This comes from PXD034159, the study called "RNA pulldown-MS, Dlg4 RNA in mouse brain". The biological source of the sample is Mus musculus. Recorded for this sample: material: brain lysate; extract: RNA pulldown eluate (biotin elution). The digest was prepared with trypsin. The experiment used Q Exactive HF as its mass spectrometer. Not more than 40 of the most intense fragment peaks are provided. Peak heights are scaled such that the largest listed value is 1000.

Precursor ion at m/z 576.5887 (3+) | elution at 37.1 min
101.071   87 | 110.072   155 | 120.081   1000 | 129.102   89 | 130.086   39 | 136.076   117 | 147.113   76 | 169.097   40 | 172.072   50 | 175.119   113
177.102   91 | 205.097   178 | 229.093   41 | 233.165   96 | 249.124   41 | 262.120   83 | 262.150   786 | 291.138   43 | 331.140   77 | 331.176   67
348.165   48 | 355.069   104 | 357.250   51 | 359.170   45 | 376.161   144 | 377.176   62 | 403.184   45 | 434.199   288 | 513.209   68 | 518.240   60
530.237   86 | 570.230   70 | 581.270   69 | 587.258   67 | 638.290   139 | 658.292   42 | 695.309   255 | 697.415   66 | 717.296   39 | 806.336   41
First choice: FGGNPGGFGNQGGFGN[Deamidated]SR
Assignment confidence: confident
Precursor mass error: -0.3 ppm
Bond coverage: 12 of 17
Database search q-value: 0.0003
Organism: Mus musculus
Neutral mass: 1726.744 Da
Order not fixed by the main ion series: F1-G2, P5-G6, F8-Q11
Fragment ions:
101.071	imm(Q)
120.081	imm(F)
172.072	internal-GN
175.119	y1
177.102	a2
205.097	b2
229.093	internal-GGN
262.120	b3
262.150	y2
291.138	y5^2
348.165	a4
359.170	y3-H2O
376.161	b4
377.176	y3
403.184	y8-H2O^2
434.199	y4
513.209	b6-NH3
530.237	b6
570.230	b7-NH3
581.270	y5
587.258	b7
638.290	y6
695.309	y7
717.296	b8-NH3
806.336	y8-NH3